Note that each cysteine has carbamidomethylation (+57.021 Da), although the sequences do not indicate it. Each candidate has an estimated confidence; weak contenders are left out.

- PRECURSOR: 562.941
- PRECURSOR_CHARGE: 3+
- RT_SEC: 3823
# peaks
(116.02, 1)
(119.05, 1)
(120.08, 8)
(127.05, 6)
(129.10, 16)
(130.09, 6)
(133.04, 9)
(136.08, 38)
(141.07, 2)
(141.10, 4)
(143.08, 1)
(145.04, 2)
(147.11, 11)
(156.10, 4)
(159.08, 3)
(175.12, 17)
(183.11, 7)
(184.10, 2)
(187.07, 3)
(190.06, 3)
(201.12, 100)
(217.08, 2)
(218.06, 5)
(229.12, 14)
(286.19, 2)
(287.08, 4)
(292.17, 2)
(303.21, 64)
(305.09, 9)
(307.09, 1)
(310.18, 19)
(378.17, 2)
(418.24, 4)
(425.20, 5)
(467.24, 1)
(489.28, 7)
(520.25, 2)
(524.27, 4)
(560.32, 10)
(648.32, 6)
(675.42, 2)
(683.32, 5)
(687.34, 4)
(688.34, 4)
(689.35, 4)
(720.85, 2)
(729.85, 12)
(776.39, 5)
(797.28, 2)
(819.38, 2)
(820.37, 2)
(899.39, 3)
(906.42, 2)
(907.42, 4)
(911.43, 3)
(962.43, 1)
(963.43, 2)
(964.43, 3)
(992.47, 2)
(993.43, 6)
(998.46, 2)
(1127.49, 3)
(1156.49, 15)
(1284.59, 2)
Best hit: DLYFRTDSEAADKR
ID confidence: 99%
Other possibilities: none
Modified residues: none; Chemical formula: C72H111N21O26; Theoretical neutral mass: 1685.8009 Da; Share of listed intensity explained: 62%; Bond coverage: 10 of 13; From protein: Uncharacterized protein (LtaPh_2316300, A0A640KGG8); Taxon: Leishmania tarentolae; Neutral mass: 1685.801 Da; Stretches of unproven order: D1-L2, F4-R5, T6-D7
Annotated peaks:
a2	201.12
y2	303.21
imm. Y	136.08
y1	175.12
b2	229.12
y12^2+	729.85
y5	560.32
imm. F	120.08
y4	489.28
y11^2+	648.32
y7	776.39
y3	418.24
b9	1127.49
internal-AD-CO	159.08
b7	911.43
internal-AD	187.07
internal-FRTD	520.25
y9	992.47
y2-NH3	286.19
internal-TD	217.08
y12-H2O^2+	720.85
b8	998.46
internal-YFR	467.24
internal-AA	143.08
Likely interfering peptide: CGSMYVDYK (2+, m/z 561.73): y1 147.11, b2 218.06, b3 305.09, y2 310.18, y3 425.20, y4 524.27, y5 687.34, y8 962.43

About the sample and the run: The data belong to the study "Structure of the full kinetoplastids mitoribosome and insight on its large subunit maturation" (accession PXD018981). Species listed for the study: Leishmania tarentolae and Trypanosoma cruzi cruzi. Enzyme: trypsin. Fragmentation: HCD; instrument: Q Exactive.